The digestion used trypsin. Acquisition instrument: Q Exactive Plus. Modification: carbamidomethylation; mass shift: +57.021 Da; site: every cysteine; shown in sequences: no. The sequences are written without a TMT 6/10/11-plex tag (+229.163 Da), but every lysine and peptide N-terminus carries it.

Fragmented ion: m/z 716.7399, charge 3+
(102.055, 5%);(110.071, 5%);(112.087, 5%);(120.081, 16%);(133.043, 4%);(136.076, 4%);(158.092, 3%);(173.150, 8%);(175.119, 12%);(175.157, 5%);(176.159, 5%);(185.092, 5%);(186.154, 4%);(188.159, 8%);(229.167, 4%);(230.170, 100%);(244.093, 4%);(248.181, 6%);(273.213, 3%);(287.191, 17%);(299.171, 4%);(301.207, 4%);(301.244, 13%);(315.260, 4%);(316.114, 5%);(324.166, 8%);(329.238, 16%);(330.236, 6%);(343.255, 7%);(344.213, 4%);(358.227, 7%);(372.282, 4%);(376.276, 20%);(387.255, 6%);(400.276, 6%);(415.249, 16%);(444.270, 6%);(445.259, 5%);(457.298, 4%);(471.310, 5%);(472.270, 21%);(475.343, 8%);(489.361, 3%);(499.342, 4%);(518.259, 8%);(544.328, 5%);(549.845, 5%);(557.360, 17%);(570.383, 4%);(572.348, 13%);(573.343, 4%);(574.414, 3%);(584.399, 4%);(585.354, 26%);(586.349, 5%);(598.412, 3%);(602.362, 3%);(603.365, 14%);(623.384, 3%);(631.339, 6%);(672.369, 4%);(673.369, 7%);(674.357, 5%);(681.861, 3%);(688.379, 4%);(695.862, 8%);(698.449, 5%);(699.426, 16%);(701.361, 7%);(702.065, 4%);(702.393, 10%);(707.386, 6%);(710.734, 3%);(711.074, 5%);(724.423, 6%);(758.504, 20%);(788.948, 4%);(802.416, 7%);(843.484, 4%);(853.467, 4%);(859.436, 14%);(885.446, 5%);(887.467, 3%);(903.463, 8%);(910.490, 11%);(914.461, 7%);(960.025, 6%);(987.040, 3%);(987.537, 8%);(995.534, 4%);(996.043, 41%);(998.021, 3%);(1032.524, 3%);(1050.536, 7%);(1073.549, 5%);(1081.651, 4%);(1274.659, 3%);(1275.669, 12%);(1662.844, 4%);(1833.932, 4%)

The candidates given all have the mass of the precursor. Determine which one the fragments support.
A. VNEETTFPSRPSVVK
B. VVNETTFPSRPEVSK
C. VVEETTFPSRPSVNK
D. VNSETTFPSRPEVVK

A fits best.

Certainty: 99%
Annotated peaks: 102.055 E immonium, 112.087 R-NH3 immonium, 120.081 F immonium, 230.170 cleaved tag, 301.244 a1, 329.238 b1, 376.276 y1, 475.343 y2, 544.328 a3, 549.845 y8^2, 574.414 y3, 623.384 y9^2, 673.369 a4, 695.862 b10^2, 701.361 b4, 710.734 prec-H2O^3, 711.074 prec-NH3^3, 724.423 y11^2, 758.504 y5, 788.948 y12^2, 802.416 b5, 853.467 y13^2, 885.446 b6-H2O, 903.463 b6, 910.490 y14^2, 1032.524 b7-H2O, 1050.536 b7, 1081.651 y8-NH3